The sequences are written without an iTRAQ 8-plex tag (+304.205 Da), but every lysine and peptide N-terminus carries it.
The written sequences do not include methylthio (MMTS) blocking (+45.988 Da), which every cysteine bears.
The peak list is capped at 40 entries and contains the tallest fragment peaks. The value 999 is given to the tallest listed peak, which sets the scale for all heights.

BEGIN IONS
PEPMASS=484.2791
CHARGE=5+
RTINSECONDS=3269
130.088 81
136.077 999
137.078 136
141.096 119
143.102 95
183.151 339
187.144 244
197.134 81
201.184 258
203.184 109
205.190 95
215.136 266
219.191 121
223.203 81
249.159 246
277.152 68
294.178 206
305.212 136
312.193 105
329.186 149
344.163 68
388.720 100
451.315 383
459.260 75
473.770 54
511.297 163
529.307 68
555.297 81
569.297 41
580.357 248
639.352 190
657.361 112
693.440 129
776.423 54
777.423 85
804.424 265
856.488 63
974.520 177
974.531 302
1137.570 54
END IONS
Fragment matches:
y(1)	451.315
y(2)	580.357
y(3)	693.440
y(4)	856.488
b(2)	529.307
b(3)	657.361
b(3)++	329.186
b(4)	804.424
b(5)++	459.260
b(6)	974.531
b(7)++	569.297
b(2)-H2O	511.297
b(3)-H2O	639.352
int IT-CO	187.144
int IT	215.136
int LY-CO	249.159
int LY	277.152
int PIT-H2O	294.178
int PIT	312.193
imm Y	136.077
intact tag	305.212
imm Y M+1	137.078
Candidate: HSQFIGYPITLYLEK
Assignment confidence: tentative
Alternative assignments: HSQFLGYPITLYLEK (tentative)
The sequence fits with Ile and with Leu.

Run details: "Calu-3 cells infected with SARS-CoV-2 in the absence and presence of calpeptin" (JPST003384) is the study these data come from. The analysed material came from Homo sapiens. Sample conditions: strain: Calu-3; material: cells. The protease here was trypsin. MS instrument: TripleTOF 5600.